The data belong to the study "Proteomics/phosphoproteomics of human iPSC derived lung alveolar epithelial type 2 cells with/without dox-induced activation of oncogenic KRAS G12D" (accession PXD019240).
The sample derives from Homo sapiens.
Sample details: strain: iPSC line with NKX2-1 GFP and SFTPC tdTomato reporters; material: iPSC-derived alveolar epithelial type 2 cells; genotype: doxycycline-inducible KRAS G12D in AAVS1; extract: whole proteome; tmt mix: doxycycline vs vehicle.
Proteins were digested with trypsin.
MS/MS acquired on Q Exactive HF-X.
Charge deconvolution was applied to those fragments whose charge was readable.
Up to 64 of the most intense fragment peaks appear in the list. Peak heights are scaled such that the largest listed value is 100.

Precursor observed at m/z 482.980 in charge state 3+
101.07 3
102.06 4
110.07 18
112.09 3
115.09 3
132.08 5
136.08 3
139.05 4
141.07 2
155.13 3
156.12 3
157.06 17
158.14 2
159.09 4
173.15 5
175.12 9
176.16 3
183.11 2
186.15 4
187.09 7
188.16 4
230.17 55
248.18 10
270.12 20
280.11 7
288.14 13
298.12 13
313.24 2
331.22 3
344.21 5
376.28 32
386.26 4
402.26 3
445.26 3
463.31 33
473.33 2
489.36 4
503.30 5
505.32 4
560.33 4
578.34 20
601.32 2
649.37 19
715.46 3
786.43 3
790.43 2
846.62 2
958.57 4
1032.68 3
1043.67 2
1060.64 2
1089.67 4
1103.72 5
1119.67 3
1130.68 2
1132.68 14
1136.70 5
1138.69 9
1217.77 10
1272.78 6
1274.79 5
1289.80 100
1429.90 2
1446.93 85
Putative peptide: (tmt)-NAGEK(tmt)IK(tmt)
Match confidence: 0.90
Competing matches: -
Mods: a TMT 6/10/11-plex tag on the N-terminus, a TMT 6/10/11-plex tag on K5 and a TMT 6/10/11-plex tag on K7 | Intensity explained: 31% | Bond coverage: 5 of 6 | Protein's organism: Homo sapiens | Measured neutral mass: 1445.918 Da | Residues whose order the peaks leave open: G3-E4
Annotated peaks: y1+ = 376.28; y2+ = 489.36; y3+ = 846.62; y5+ = 1032.68; y6+ = 1103.72; b1+ = 344.21; b4+ = 601.32; b5+ = 958.57; precursor+ = 1446.93; E immonium = 102.06; intact tag = 230.17